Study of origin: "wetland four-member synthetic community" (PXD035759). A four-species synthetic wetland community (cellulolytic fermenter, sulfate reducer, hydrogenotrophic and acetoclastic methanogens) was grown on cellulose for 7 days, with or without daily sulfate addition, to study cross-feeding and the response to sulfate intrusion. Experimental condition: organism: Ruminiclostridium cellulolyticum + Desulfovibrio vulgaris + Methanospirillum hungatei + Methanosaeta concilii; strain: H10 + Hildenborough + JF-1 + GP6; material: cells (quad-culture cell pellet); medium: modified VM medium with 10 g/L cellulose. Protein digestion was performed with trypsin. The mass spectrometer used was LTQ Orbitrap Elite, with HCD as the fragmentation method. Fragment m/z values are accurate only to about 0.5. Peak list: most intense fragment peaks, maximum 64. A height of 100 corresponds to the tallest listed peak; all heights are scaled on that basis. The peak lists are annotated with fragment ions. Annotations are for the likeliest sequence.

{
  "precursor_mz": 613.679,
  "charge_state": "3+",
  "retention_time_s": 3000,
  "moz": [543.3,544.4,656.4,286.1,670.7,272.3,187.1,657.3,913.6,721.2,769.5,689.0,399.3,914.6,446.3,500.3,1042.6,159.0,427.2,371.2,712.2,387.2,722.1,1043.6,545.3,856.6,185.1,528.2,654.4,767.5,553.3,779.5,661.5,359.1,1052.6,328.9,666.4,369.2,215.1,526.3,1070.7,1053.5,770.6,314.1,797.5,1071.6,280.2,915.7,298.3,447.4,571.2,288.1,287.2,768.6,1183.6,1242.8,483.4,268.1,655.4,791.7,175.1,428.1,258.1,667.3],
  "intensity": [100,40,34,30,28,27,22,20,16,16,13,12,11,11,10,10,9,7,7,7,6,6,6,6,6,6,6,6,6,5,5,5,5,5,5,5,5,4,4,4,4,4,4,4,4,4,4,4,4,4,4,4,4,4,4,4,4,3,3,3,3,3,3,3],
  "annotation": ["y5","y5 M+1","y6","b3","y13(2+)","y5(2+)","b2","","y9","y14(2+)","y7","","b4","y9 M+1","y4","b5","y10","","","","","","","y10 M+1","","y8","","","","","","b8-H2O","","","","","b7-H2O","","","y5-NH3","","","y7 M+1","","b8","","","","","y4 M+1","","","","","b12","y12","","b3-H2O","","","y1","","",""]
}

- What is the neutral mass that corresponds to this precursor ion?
  (m/z − 1.00728) × 3 = 1838.015 Da.

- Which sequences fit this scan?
  * GEVITPSLEGSILPGITR	99%